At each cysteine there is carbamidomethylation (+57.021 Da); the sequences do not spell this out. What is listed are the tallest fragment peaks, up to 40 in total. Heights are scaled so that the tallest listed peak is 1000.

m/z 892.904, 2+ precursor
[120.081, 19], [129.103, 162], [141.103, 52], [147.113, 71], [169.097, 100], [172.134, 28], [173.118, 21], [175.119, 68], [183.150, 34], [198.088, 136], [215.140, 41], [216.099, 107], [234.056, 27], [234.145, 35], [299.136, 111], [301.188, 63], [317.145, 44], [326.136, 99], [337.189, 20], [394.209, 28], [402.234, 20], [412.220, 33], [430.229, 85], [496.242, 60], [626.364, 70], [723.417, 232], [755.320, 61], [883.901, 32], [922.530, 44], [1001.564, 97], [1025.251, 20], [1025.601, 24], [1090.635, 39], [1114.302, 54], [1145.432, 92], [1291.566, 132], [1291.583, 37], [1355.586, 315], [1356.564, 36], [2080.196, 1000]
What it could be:
#1 GSALTPINM[Oxidation]ESGN[Deamidated]FDSK - 0.80
#2 GSATLPINM[Oxidation]ESGN[Deamidated]FDSK - 0.05
#3 other - 0.15
Matched peaks for the leading candidate:
- y12, 1355.586
- y1-H2O, 129.103
- b3-H2O, 198.088
- b3, 216.099
- y10, 1145.432
- b5, 430.229
- y1, 147.113
- y7, 755.320
- y4, 496.242
- y12-CH4SO, 1291.583
- y2, 234.145
- b5-H2O, 412.220
- precursor-H2O 2+, 883.901
- a5, 402.234
- F immonium, 120.081

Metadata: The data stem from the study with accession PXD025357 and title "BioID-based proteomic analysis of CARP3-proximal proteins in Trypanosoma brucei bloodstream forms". The origin of the sample is Trypanosoma brucei. Digested with trypsin. Acquisition instrument: Q Exactive. Note that fragments of known charge are reported as if singly charged.